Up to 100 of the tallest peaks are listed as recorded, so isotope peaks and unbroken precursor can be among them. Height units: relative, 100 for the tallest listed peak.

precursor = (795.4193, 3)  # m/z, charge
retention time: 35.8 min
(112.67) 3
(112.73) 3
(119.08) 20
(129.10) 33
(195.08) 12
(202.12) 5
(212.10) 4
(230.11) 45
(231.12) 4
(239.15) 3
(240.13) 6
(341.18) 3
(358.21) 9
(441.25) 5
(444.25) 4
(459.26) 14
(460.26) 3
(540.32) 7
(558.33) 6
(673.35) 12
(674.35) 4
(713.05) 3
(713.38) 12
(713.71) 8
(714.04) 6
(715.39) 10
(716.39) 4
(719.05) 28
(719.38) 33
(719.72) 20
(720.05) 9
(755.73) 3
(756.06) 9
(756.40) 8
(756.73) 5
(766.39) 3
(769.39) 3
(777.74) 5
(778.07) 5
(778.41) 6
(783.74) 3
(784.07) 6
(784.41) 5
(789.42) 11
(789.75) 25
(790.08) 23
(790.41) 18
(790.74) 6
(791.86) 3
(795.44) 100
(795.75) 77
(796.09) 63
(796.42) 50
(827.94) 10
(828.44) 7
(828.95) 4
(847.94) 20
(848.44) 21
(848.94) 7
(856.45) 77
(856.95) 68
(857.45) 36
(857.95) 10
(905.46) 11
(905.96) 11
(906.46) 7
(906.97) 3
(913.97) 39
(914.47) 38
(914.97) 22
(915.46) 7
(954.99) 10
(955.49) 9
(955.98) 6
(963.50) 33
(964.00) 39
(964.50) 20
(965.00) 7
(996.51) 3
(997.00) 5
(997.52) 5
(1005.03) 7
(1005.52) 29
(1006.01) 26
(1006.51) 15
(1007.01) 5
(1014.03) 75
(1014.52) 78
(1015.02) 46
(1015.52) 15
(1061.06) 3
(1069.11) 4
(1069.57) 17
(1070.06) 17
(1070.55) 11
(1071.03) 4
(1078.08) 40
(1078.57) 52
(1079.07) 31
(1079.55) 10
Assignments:
mz,ion
715.39,y(7)
827.94,y(15) 2+
856.45,y(16) 2+
913.97,y(17) 2+
963.50,y(18) 2+
1014.03,y(19) 2+
1078.08,y(20) 2+
719.05,y(20) 3+
230.11,b(2)
358.21,b(3)
459.26,b(4)
558.33,b(5)
673.35,b(6)
847.94,y(16)-NH3 2+
905.46,y(17)-NH3 2+
954.99,y(18)-NH3 2+
1005.03,y(19)-H2O 2+
1005.52,y(19)-NH3 2+
1069.57,y(20)-NH3 2+
212.10,b(2)-H2O
341.18,b(3)-NH3
441.25,b(4)-H2O
540.32,b(5)-H2O
997.52,b(19)-NH3 2+
202.12,a(2)
789.42,parent-H2O 3+
789.75,parent-NH3 3+
444.25,internal-KTVD
231.12,b(2) isotope
460.26,b(4) isotope
674.35,b(6) isotope
716.39,y(7) isotope
719.38,y(20) 3+ isotope
719.72,y(20) 3+ 2nd isotope
720.05,y(20) 3+ 3rd isotope
790.08,parent-NH3 3+ isotope
790.41,parent-NH3 3+ 2nd isotope
828.44,y(15) 2+ isotope
828.95,y(15) 2+ 2nd isotope
848.44,y(16)-NH3 2+ isotope
848.94,y(16)-NH3 2+ 2nd isotope
856.95,y(16) 2+ isotope
857.45,y(16) 2+ 2nd isotope
857.95,y(16) 2+ 3rd isotope
905.96,y(17)-NH3 2+ isotope
906.46,y(17)-NH3 2+ 2nd isotope
914.47,y(17) 2+ isotope
914.97,y(17) 2+ 2nd isotope
915.46,y(17) 2+ 3rd isotope
955.49,y(18)-NH3 2+ isotope
964.00,y(18) 2+ isotope
964.50,y(18) 2+ 2nd isotope
965.00,y(18) 2+ 3rd isotope
1006.01,y(19)-NH3 2+ isotope
1006.51,y(19)-NH3 2+ 2nd isotope
1007.01,y(19)-NH3 2+ 3rd isotope
1014.52,y(19) 2+ isotope
1015.02,y(19) 2+ 2nd isotope
1015.52,y(19) 2+ 3rd isotope
1070.06,y(20)-NH3 2+ isotope
1070.55,y(20)-NH3 2+ 2nd isotope
1078.57,y(20) 2+ isotope
1079.07,y(20) 2+ 2nd isotope
Best candidate: TQKTVDGPSGKLWRDGRGALQN, 0.90
Formula: C101H166N34O33; Error: +0.2 ppm; Cleavages seen: 7 of 21; From protein: Glyceraldehyde-3-phosphate dehydrogenase (GAPDH, P04406); Location: 184-205; Protein's organism: Homo sapiens; Stretches of unproven order: T1-Q2, P8-D15, G16-N22

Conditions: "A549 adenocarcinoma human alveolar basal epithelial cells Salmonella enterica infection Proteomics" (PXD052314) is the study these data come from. Species in the dataset: Escherichia coli and Homo sapiens. Keep in mind that nobody digested this sample with a protease before measuring it. The spectra come from Orbitrap Exploris 480, and fragmentation was by HCD.